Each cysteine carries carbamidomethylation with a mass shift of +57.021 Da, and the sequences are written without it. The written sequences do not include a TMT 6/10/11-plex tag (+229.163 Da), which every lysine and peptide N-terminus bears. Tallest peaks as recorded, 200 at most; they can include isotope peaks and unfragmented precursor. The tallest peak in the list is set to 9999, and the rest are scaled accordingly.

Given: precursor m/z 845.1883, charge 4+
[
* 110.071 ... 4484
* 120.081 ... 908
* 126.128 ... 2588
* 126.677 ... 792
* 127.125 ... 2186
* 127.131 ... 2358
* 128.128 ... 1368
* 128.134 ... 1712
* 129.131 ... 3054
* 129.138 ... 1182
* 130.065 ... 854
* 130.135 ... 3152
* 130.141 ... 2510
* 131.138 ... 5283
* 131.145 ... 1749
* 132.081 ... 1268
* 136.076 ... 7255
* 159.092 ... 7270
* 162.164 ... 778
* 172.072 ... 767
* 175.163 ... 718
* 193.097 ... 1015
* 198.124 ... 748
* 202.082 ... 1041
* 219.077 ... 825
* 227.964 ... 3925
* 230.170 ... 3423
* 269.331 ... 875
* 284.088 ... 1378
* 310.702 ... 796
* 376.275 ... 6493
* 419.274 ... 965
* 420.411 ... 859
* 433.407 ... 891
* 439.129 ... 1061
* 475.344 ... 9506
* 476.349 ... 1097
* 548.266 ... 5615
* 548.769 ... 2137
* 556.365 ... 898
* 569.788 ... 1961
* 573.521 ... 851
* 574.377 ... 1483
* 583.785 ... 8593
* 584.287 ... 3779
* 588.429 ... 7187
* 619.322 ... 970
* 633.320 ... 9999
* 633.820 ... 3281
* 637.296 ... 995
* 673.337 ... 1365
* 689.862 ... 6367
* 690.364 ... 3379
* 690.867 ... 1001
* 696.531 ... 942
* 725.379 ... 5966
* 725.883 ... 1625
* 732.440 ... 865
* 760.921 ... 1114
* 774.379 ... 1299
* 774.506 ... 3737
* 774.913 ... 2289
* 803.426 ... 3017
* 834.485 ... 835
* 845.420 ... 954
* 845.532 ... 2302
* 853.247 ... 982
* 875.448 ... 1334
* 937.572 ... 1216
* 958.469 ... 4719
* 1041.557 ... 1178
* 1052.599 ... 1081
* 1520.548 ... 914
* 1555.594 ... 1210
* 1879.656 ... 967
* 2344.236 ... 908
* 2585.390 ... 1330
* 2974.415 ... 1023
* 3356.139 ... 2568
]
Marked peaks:
- y1+, 376.28
- y2+, 475.34
- y3+, 588.43
- y4+, 774.51
- y5+, 937.57
- y6+, 1052.60
- b4+, 673.34
- b7+, 958.47
- b8++, 548.27
- b9++, 583.79
- b10++, 633.32
- b11++, 689.86
- b12++, 725.38
- b13++, 774.91
- b14++, 803.43
- internal NG, 172.07
- imm. H, 110.07
- imm. Y, 136.08
- imm. W, 159.09
- tag ion, 230.17
- tag reporter, 126.13
- tag reporter, 127.13
- tag reporter, 127.13
- tag reporter, 128.13
- tag reporter, 128.13
- tag reporter, 129.13
- tag reporter, 129.14
- tag reporter, 130.14
- tag reporter, 130.14
- tag reporter, 131.14
- tag reporter, 131.15
- y2+ iso1, 476.35
- b8++ iso1, 548.77
- b9++ iso1, 584.29
- b10++ iso1, 633.82
- b11++ iso1, 690.36
- b11++ iso2, 690.87
- b12++ iso1, 725.88
Sequence: NDVDGLDHAVLAVGYGSINGEDYWLVK
Chance of being right: 99%
Calculated monoisotopic mass: 3376.7345 Da; Error: -3.1 ppm; Explained intensity: 75%; Cleavages seen: 15 of 26; Taxon: Drosophila melanogaster; Precursor neutral mass: 3376.724 Da

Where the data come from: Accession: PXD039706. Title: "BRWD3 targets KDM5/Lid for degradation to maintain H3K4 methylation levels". This sample is of Drosophila melanogaster origin. The sample: material: embryos; time: 18-24 h after egg laying; extract: anti-HA immunoprecipitation; mixed conditions: BRWD3-HA IP and Oregon-R control IP, 3 replicates each. The enzyme used for digestion was trypsin. The measurements used Orbitrap Fusion as the mass spectrometer and HCD for fragmentation.